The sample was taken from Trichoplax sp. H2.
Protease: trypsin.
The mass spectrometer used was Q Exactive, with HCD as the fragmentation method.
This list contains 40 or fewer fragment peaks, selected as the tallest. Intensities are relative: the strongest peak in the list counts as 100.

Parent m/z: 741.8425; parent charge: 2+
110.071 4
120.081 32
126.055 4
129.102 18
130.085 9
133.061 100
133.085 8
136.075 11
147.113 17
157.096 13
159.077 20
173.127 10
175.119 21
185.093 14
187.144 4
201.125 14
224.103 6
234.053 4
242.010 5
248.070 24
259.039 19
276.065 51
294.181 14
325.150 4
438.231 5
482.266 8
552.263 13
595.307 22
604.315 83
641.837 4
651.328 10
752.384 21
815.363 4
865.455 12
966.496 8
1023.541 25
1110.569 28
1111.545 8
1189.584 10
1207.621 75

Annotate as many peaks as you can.
imm F at 120.081; y1-H2O at 129.102; y1-NH3 at 130.085; y1 at 147.113; internal PS-CO at 157.096; internal GT at 159.077; internal TV-CO at 173.127; internal PS at 185.093; internal TV at 201.125; a2 at 248.070; b2 at 276.065; y2 at 294.181; y4 at 552.263; y11-H2O 2+ at 595.307; y11 2+ at 604.315; y5 at 651.328; y6 at 752.384; y9 at 1023.541; y10 at 1110.569; y11 at 1207.621

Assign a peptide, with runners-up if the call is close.
DC[Carbamidomethyl]PSGTLTVEEFK
Chance of being right: 0.99

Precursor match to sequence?
Against the calculated m/z of 741.8427, the error is -0.2 ppm.

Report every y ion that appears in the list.
y1, y2, y4, y5, y6, y9, y10 and y11.